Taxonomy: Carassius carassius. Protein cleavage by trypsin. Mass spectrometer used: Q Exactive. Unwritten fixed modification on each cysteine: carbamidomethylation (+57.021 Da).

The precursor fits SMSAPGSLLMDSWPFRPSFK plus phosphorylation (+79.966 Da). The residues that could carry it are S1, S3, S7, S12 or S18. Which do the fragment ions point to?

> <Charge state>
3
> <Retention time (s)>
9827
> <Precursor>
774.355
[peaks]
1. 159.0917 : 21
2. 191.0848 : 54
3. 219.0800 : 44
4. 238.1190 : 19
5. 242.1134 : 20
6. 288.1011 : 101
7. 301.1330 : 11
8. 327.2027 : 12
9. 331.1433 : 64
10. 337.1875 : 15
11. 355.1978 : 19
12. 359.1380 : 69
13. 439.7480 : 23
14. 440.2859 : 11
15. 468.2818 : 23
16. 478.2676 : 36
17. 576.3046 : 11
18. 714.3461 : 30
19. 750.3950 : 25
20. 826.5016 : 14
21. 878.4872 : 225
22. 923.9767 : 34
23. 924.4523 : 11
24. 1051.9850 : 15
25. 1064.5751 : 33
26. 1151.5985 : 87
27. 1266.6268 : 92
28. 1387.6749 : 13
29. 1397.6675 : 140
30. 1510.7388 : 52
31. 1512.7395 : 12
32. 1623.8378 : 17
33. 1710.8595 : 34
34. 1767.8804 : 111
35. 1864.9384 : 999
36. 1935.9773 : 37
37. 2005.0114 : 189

The site of modification is S3; the peptide is SMS(ph)APGSLLMDSWPFRPSFK. b2 at 219.0800 and y18++ at 1051.9850: consistent with S3, not with S1. Agreement with y15 at 1767.8804, y16 at 1864.9384 and y17 at 1935.9773 is found for S3 but not for S7. The modification must be on S3, not on S12, to fit y11 at 1397.6675, y15 at 1767.8804 and y16 at 1864.9384.

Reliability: 0.95
Fragment annotation: W immonium at 159.0917, a2 at 191.0848, b2 at 219.0800, internal-PGS at 242.1134, b3-H3PO4 at 288.1011, internal-PGSL at 355.1978, b4-H3PO4 at 359.1380, y7++ at 439.7480, internal-PGSLL at 468.2818, y4 at 478.2676, y9++ at 576.3046, y7 at 878.4872, y16-H2O++ at 923.9767, y16-NH3++ at 924.4523, y18++ at 1051.9850, y8 at 1064.5751, y9 at 1151.5985, y10 at 1266.6268, y11 at 1397.6675, y12 at 1510.7388, y13 at 1623.8378, y14 at 1710.8595, y15 at 1767.8804, y16 at 1864.9384, y17 at 1935.9773, y18-H3PO4 at 2005.0114